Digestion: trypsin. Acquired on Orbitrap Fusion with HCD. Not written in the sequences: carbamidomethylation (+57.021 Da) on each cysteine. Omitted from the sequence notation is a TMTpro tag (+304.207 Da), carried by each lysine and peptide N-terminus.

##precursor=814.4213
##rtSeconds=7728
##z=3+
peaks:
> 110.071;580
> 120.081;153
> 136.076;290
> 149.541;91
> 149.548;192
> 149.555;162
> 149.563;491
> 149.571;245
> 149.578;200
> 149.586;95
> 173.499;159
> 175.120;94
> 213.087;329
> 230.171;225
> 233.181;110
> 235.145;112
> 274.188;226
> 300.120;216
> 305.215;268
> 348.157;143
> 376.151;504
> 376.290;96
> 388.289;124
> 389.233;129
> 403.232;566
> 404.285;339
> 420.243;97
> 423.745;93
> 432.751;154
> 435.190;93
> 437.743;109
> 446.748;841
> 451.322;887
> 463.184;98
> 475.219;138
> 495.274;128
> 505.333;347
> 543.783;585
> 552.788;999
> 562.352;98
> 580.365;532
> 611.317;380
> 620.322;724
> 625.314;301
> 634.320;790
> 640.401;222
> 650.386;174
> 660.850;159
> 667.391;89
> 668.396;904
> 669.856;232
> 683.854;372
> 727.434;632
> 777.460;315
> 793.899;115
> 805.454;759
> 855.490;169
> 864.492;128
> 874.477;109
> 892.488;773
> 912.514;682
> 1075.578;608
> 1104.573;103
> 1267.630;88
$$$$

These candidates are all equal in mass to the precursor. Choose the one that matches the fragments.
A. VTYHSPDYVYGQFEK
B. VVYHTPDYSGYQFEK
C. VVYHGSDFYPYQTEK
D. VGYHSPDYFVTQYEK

Answer: A

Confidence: 0.90
Fragment matches: {"552.788": "b7²⁺", "668.396": "b3", "451.322": "y1", "446.748": "b5²⁺", "634.320": "b8²⁺", "892.488": "b5", "805.454": "b4", "912.514": "y5", "727.434": "y3", "1075.578": "y6", "543.783": "b7-H2O²⁺", "110.071": "imm H", "403.232": "b4²⁺", "580.365": "y2", "376.151": "int. PDY", "683.854": "b9²⁺", "505.333": "b2", "404.285": "b1", "213.087": "int. PD", "777.460": "a4", "625.314": "b8-H2O²⁺", "136.076": "imm Y", "305.215": "whole tag", "640.401": "a3", "300.120": "int. SPD", "650.386": "b3-H2O", "855.490": "y4", "660.850": "y8-NH3²⁺", "120.081": "imm F", "475.219": "int. PDYV", "864.492": "a5", "495.274": "b6²⁺", "793.899": "b11²⁺", "437.743": "b5-H2O²⁺", "874.477": "b5-H2O", "1104.573": "b7", "463.184": "int. SPDY", "562.352": "y2-H2O", "376.290": "a1", "1267.630": "b8"}